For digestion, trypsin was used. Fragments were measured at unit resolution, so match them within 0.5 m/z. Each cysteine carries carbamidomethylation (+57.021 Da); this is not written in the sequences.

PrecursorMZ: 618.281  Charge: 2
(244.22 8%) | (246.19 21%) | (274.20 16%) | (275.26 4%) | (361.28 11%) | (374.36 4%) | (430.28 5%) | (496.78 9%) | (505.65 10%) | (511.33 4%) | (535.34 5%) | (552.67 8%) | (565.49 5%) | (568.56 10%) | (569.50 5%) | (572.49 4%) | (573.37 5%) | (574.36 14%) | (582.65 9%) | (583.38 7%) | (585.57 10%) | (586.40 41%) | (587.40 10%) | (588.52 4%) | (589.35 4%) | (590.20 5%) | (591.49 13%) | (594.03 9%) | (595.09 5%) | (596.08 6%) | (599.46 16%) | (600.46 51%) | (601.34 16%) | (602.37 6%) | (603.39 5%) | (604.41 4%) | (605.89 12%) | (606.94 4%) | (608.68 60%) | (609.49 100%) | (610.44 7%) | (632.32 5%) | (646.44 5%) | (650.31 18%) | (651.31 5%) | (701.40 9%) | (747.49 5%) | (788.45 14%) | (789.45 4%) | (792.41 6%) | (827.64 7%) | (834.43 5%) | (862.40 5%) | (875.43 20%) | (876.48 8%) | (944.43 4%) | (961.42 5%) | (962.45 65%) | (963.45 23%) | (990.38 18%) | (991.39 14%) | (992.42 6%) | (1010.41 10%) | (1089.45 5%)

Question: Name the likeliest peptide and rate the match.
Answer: CLSSSDPDVQK (99%)

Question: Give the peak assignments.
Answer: 609.49 precursor-18(2+), 962.45 y9, 586.40 y5, 963.45 y9 iso1, 246.19 a2, 875.43 y8, 650.31 b6, 274.20 b2, 788.45 y7, 361.28 b3, 587.40 y5 iso1, 701.40 y6, 876.48 y8 iso1, 961.42 b9, 834.43 a8, 430.28 b4-18, 632.32 b6-18, 862.40 b8, 747.49 b7, 651.31 b6 iso1, 535.34 b5, 1089.45 b10, 275.26 y2, 374.36 y3, 789.45 y7 iso1

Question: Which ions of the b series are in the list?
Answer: b2, b3, b5, b6, b7, b8, b9 and b10.